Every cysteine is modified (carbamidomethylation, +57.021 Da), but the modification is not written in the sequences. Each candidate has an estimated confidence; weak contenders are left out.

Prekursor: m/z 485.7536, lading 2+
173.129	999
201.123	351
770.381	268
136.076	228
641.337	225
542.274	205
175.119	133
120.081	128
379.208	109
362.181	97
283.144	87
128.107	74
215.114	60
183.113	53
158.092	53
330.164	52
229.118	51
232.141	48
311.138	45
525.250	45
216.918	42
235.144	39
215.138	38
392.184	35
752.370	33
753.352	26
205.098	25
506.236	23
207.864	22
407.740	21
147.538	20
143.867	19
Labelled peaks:
175.12	y1+
232.14	y2+
379.21	y3+
542.27	y4+
641.34	y5+
770.38	y6+
201.12	b2+
330.16	b3+
158.09	y1-NH3+
215.11	y2-NH3+
362.18	y3-NH3+
525.25	y4-NH3+
752.37	y6-H2O+
753.35	y6-NH3+
183.11	b2-H2O+
173.13	a2+
205.10	FG internal
229.12	EV internal
283.14	YF-CO internal
311.14	YF internal
392.18	EVY internal
120.08	immonium F
136.08	immonium Y
Candidate: SLEVYFGR (prob. 99%)
Modifications: none; Elemental formula: C45H67N11O13; Monoisotopic mass: 969.4920 Da; Mass error: +0.7 ppm; Backbone bonds with an ion: 6 of 7; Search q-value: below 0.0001; Taxon: Proteus mirabilis; Observed mass: 969.493 Da; Stretches of unproven order: S1-L2

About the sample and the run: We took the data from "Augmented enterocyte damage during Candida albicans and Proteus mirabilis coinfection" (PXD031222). The study's record names Candida albicans and Proteus mirabilis HI4320. Sample conditions: strain: HI4320; medium: KBM cell culture medium; treatment: none (unconditioned medium); time: 5 h. Peptides were produced with trypsin as the protease. The mass spectrometer used for acquisition was Q Exactive HF.